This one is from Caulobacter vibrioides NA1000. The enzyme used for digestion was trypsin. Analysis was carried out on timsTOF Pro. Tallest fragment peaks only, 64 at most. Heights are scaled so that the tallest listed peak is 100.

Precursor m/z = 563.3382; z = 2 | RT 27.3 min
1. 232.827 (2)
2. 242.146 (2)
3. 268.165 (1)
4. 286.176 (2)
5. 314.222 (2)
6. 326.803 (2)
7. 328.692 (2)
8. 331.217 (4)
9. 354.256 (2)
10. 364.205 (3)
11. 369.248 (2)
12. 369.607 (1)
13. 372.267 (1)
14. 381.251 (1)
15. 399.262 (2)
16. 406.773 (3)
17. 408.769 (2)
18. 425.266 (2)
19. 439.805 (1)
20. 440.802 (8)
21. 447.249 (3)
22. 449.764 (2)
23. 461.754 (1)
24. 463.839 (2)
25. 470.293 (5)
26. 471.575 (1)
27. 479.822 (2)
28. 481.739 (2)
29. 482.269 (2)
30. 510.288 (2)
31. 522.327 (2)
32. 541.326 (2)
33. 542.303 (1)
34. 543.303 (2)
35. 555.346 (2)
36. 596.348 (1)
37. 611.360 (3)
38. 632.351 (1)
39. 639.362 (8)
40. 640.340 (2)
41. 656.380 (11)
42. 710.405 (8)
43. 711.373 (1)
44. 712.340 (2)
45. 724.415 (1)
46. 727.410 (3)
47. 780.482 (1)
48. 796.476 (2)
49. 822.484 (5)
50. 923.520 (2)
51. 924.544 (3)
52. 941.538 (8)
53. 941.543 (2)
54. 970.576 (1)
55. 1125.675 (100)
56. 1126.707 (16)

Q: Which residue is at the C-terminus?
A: Arginine, R.

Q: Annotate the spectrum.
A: y2+ +RR = 331.22, y5+ +PID = 656.38, y5++ = 328.69, y6+ +A = 727.41, y6++ = 364.21, y8+ +TL = 941.54, b3+ +ALT = 286.18, b4+ +L = 399.26, b5+ +A = 470.29, y4-NH3+ = 542.30, y5-NH3+ = 639.36, y7-H2O+ = 822.48, y8-H2O+ = 923.52, b3-H2O+ = 268.17, b4-H2O+ = 381.25, int. PIDR = 482.27

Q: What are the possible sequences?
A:
1. ALTLAPIDRR (0.99)

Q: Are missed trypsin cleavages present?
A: 1 missed, following R9.

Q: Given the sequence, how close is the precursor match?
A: Calculated m/z 563.3406 implies an error of -4.2 ppm.

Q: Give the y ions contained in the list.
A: y2, y5, y6 and y8.